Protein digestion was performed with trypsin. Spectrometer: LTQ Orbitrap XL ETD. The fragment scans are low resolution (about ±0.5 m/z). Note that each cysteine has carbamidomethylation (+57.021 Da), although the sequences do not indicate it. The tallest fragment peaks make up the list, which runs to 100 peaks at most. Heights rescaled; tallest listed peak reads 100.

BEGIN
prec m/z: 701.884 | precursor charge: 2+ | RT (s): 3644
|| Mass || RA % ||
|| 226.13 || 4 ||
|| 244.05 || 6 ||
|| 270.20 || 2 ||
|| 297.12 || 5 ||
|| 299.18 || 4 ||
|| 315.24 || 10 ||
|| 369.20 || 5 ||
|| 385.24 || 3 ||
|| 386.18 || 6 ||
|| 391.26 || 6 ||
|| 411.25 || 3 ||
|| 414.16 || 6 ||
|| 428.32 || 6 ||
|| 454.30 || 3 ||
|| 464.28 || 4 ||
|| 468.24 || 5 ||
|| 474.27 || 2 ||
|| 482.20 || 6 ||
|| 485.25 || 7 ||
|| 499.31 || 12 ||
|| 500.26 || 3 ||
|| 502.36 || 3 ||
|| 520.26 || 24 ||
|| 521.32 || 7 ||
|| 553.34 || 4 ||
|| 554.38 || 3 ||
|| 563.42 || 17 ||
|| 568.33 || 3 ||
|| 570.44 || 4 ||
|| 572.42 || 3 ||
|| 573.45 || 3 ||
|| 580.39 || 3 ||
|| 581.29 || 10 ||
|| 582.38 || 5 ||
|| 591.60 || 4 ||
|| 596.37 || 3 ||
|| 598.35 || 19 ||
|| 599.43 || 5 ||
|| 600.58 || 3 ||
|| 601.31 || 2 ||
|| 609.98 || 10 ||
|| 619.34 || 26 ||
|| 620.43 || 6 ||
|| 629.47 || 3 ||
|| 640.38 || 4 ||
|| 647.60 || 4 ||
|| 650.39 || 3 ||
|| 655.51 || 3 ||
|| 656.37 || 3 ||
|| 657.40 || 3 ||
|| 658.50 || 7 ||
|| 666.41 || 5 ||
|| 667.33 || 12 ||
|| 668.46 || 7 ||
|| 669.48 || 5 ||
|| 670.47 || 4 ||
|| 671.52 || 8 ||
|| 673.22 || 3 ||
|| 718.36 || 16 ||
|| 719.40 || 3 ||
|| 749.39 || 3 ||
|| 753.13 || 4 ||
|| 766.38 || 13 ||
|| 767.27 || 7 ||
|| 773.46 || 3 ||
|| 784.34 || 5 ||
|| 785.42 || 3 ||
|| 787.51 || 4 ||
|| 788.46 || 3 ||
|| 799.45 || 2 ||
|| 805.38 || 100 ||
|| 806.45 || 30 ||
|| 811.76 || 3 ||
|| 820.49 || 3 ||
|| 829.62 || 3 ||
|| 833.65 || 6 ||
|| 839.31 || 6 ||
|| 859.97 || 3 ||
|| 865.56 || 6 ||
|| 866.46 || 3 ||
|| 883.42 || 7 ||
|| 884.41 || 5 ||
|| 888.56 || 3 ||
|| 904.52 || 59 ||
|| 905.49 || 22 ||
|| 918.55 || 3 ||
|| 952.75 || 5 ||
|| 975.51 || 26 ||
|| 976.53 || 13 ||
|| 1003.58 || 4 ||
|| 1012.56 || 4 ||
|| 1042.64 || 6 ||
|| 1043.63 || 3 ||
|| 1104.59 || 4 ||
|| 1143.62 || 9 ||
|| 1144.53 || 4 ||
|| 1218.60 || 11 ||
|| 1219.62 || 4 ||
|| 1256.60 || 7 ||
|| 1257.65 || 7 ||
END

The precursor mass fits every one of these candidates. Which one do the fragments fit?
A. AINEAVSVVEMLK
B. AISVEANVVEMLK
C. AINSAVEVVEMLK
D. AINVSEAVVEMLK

A

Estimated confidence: 99%
Annotated peaks: 391.26 is y3; 520.26 is y4; 619.34 is y5; 718.36 is y6; 805.38 is y7; 904.52 is y8; 975.51 is y9; 1104.59 is y10; 1218.60 is y11; 609.98 is y11^2; 299.18 is b3; 428.32 is b4; 499.31 is b5; 598.35 is b6; 784.34 is b8; 883.42 is b9; 1012.56 is b10; 1143.62 is b11; 1256.60 is b12; 787.51 is y7-H2O; 411.25 is b4-NH3; 482.20 is b5-NH3; 580.39 is b6-H2O; 581.29 is b6-NH3; 667.33 is b7-H2O; 766.38 is b8-H2O; 865.56 is b9-H2O; 500.26 is b5 M+1; 521.32 is y4 M+1; 582.38 is b6-NH3 M+1; 599.43 is b6 M+1; 620.43 is y5 M+1; 668.46 is b7-H2O M+1; 719.40 is y6 M+1; 767.27 is b8-H2O M+1; 785.42 is b8 M+1; 806.45 is y7 M+1; 905.49 is y8 M+1; 976.53 is y9 M+1; 1144.53 is b11 M+1; 1219.62 is y11 M+1; 1257.65 is b12 M+1